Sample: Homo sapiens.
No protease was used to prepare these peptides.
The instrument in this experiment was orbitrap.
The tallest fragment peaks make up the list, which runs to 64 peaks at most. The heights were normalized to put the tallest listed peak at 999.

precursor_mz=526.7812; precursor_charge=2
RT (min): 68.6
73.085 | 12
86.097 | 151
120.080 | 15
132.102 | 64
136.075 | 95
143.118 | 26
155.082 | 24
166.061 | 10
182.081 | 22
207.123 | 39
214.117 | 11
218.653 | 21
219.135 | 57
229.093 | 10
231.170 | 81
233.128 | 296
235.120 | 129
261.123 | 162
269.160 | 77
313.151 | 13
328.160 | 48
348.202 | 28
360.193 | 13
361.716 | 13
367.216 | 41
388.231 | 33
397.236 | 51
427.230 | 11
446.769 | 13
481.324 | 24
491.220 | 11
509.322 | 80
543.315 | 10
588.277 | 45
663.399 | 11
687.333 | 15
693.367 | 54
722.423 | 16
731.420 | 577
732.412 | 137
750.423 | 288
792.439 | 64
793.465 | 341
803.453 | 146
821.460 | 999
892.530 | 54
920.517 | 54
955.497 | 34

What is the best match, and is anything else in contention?
PYVNNVPHL
Posterior probability: 99%

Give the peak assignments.
immonium L/I: 86.097
y(1): 132.102
immonium Y: 136.075
a(2): 233.128
b(2): 261.123
y(2): 269.160
internal-VNN: 328.160
y(3)-H2O: 348.202
b(3): 360.193
internal-VNNV: 427.230
b(5): 588.277
y(6): 693.367
y(7): 792.439
y(8): 955.497

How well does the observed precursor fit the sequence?
The m/z calculates to 526.7798, so the error is +2.6 ppm.

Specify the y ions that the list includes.
y1, y2, y6, y7 and y8.

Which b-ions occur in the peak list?
b2, b3 and b5.